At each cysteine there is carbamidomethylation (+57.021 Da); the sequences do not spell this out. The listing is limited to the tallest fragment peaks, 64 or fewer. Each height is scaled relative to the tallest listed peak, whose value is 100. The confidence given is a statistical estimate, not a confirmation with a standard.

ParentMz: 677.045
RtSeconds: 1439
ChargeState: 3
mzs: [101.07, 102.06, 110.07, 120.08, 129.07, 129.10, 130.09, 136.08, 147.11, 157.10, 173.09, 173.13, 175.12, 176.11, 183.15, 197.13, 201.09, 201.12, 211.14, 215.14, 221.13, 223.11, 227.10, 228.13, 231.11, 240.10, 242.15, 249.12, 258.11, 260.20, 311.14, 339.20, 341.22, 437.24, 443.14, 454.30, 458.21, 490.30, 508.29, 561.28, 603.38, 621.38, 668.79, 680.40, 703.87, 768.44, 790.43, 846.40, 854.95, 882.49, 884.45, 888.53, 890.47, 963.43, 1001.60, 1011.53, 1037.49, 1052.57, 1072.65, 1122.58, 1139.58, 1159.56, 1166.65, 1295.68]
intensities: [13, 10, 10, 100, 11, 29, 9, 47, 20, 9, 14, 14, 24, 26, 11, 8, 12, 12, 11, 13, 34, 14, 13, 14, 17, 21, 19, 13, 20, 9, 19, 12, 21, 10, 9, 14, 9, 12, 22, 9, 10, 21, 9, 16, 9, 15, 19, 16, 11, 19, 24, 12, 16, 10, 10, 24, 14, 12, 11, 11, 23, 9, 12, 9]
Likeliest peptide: QLVIPEPLQENFIAYVR
Match confidence: high
Next best: nothing close
Molecular formula: C95H149N23O26 | Theoretical neutral mass: 2028.1044 Da | Explained intensity: 39% | Bonds covered: 11 of 16 | Measured neutral mass: 2028.113 Da | Order taken from the database: Q1-L2, P5-E6, P7-L8, A14-V16
Annotated peaks: 120.08 Imm-F, 136.08 Imm-Y, 175.12 y1+, 1011.53 y8+, 1139.58 y9+, 508.29 y4+, 621.38 y5+, 341.22 b3+, 242.15 b2+, 882.49 y7+, 680.40 b6+, 768.44 y6+, 454.30 b4+, 101.07 a1+, 339.20 internal PLQ, 437.24 internal IPEP, 102.06 Imm-E

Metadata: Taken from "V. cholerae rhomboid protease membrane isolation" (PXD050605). Material from Vibrio cholerae O1 biovar El Tor str. N16961 was analysed. Membrane fractions of Vibrio cholerae wild type, a glpG deletion mutant and an rssP insertion mutant were compared by label-free proteomics. The aim was to find proteins that need the rhomboid proteases GlpG or RssP for membrane localization. Cells lysed by French Press, membranes pelleted by ultracentrifugation, SDS-PAGE gel cut into 10 bands, in-gel trypsin digestion, nanoLC-MS/MS on Orbitrap Fusion Lumos, data-dependent acquisition. Sample conditions: strain: N16961; material: membrane fraction; fraction: gel band 10. Protein digestion was performed with trypsin. Acquired on Orbitrap Fusion Lumos.